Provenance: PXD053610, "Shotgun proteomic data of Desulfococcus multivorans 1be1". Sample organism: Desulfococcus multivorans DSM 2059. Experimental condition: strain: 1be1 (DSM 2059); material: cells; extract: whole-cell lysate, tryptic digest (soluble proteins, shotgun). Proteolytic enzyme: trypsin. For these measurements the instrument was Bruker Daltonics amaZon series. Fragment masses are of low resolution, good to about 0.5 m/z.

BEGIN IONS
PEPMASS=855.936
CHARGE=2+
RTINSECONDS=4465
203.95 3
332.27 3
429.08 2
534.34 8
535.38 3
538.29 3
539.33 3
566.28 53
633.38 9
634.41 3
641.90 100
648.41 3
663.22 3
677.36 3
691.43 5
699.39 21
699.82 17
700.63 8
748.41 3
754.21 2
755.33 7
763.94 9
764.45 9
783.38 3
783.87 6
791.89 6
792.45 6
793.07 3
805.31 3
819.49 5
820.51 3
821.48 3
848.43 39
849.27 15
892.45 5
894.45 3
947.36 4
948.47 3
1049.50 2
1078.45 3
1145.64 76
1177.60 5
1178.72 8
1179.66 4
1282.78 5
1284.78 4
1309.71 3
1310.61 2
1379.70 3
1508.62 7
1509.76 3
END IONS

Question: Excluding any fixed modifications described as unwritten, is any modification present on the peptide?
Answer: No modification to report.

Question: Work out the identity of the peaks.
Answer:
332.27 → y3
534.34 → y5
633.38 → y6
764.45 → y7
892.45 → y8
1145.64 → y11
1282.78 → y12
641.90 → y12²⁺
699.39 → y13²⁺
763.94 → y14²⁺
566.28 → b5
663.22 → b6
819.49 → b8
947.36 → b9
1078.45 → b10
1177.60 → b11
538.29 → a5
535.38 → y5 isotope
634.41 → y6 isotope

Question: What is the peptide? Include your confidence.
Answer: ALEDHPGVQMVMAQGK
Est. probability: 99%

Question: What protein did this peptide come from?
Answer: sulfate adenylyltransferase (dsmv_0589, S7UPF0), residues 148 to 163.

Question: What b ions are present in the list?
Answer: b5, b6, b8, b9, b10 and b11.

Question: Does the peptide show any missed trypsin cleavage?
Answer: Zero.

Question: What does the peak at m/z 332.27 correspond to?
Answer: The ion observed at m/z 332.27 is y3. It represents the last 3 residues (QGK), charge 1+.